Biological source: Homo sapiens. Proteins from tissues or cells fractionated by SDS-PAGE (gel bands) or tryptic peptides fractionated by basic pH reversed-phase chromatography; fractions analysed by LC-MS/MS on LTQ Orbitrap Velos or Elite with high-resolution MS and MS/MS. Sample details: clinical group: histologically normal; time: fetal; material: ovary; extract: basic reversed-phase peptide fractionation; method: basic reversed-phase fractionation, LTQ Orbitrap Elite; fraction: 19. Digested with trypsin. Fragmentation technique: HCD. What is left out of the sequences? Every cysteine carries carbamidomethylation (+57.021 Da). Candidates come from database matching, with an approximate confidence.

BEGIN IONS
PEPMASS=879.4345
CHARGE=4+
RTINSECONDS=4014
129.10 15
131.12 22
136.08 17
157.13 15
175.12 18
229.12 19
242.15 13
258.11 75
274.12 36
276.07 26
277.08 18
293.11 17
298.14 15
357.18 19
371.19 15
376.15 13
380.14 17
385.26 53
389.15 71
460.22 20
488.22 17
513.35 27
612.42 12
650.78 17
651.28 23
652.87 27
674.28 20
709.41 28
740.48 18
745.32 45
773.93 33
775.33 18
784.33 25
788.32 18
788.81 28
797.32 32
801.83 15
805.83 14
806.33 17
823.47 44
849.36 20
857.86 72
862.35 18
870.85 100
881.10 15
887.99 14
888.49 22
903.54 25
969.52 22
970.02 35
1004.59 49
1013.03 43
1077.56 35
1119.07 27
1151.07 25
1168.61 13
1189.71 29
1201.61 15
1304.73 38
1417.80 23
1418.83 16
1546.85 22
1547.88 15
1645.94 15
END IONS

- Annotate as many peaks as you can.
  175.12: y1 +R, 385.26: y3 +PI, 513.35: y4 +K, 612.42: y5 +V, 740.48: y6 +Q, 903.54: y7 +Y, 1004.59: y8 +T, 1189.71: y10 +GK, 1304.73: y11 +D, 652.87: y11++, 1417.80: y12 +I, 709.41: y12++, 1546.85: y13 +E, 773.93: y13++, 1645.94: y14 +V, 823.47: y14++, 887.99: y15++ +E, 969.52: y16++ +Y, 1013.03: y17++ +S, 1077.56: y18++ +E, 1151.07: y19++ +M[Oxidation], 274.12: b2 +LC, 389.15: b3 +D, 488.22: b4 +V, 674.28: b6 +GE, 745.32: b7 +A, 1119.07: y19-CH4SO++, 460.22: a4, 229.12: int EV, 242.15: int IQ, 258.11: int QE, 276.07: int CD, 277.08: int M[Oxidation]E, 293.11: int YE, 357.18: int QEV, 371.19: int IQE, 376.15: int EVM[Oxidation], 380.14: int ESY, 136.08: imm Y, 888.49: y15++ 13C, 970.02: y16++ 13C

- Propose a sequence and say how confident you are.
  LCDVGEAIQEVM[Oxidation]ESYEVEIDGKTYQVKPIR
P(correct): 0.99

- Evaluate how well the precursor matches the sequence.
  That is an error of +2.3 ppm, since the calculated m/z is 879.4325.

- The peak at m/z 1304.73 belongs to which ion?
  m/z 1304.73 is due to y11, that is, the last 11 residues (DGKTYQVKPIR), charge 1+.

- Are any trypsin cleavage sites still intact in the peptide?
  1 left uncut: after K22.